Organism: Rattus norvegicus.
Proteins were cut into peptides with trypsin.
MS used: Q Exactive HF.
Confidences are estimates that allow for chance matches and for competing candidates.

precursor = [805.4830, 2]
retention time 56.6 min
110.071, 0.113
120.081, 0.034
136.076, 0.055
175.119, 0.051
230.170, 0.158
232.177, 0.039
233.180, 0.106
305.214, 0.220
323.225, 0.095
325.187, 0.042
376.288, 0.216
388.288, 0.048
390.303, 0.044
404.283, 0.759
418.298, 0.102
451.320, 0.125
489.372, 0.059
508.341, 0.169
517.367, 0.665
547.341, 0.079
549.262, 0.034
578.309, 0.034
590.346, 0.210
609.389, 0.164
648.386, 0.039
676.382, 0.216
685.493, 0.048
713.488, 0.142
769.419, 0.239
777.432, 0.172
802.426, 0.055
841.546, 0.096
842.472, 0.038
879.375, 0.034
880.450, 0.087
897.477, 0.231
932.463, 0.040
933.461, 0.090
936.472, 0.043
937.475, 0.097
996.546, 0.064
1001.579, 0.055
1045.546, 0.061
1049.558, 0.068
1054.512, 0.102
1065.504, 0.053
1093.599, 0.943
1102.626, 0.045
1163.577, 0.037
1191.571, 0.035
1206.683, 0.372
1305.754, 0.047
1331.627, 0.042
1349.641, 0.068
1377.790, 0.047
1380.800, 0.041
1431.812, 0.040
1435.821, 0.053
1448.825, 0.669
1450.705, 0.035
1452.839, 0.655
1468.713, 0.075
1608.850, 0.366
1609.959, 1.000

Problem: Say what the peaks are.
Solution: 451.320 y1, 508.341 y2, 609.389 y3, 769.419 y4, 897.477 y5, 996.546 y6, 1093.599 y7, 1206.683 y8, 404.283 b1, 517.367 b2, 713.488 b4, 841.546 b5, 1001.579 b6, 1102.626 b7, 880.450 y5-17, 376.288 a1, 489.372 a2, 685.493 a4, 1609.959 precursor, 325.187 int PVQ, 305.214 cleaved tag

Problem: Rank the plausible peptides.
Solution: (tmtpro)-VLPVQC(cam)TGK(tmtpro) - 99%

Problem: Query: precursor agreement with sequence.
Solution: Error in ppm: -0.2 (calculated m/z 805.4832).

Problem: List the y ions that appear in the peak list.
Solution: y1, y2, y3, y4, y5, y6, y7 and y8.